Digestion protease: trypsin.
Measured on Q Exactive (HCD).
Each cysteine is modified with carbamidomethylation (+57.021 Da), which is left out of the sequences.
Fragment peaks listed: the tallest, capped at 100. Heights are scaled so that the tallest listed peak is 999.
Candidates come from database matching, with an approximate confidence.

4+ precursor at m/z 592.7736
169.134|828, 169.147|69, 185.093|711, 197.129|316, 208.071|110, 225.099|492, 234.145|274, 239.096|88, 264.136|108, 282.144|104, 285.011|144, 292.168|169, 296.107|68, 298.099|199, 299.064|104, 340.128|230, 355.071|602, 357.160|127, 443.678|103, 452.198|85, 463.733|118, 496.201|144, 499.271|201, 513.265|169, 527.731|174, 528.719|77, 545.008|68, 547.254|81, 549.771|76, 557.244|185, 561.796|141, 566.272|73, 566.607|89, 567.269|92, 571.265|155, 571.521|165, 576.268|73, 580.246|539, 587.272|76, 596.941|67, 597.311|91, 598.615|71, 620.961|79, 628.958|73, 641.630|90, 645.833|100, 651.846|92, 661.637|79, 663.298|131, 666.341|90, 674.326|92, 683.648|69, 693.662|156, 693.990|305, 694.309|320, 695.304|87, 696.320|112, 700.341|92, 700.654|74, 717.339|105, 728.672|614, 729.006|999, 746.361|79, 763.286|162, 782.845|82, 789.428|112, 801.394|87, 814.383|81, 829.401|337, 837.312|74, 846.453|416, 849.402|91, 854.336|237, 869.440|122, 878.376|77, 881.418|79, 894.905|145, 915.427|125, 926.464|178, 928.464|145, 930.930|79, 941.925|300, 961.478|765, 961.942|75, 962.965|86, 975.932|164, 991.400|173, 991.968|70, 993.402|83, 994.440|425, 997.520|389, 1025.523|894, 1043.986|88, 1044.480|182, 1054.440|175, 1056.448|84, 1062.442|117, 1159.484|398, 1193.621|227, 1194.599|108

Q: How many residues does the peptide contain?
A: The peptide is 21 residues long.

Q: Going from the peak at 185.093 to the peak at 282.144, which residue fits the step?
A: gap=97.051; residue=proline (P); residue mass=97.053

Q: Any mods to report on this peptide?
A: Modifications to report: none.

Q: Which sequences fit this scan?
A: SPPVCAGRVEGVPAHCHCYKS [0.99]

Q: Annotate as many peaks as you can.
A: 185.093 b(2) | 234.145 y(2) | 264.136 b(3)-H2O | 282.144 b(3) | 357.160 PVC internal | 452.198 CYK internal | 496.201 y(7)(2+) | 547.254 b(11)-NH3(2+) | 557.244 y(4) | 567.269 y(14)(3+) | 580.246 y(9)(2+) | 663.298 y(17)(3+) | 694.309 y(5) | 696.320 y(18)(3+) | 728.672 y(19)(3+) | 729.006 y(19)(3+)+i | 763.286 PAHCHC internal | 829.401 b(16)-NH3(2+) | 837.312 y(6)-NH3 | 854.336 y(6) | 991.400 y(7) | 994.440 y(17)(2+) | 1043.986 y(18)(2+) | 1044.480 y(18)(2+)+i | 1062.442 y(8) | 1159.484 y(9)

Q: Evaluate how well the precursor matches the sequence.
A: The expected m/z is 592.7740, making the error -0.8 ppm.

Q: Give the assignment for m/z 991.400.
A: m/z 991.400 is due to y(7), that is, the last 7 residues (HCHCYKS), charge 1+.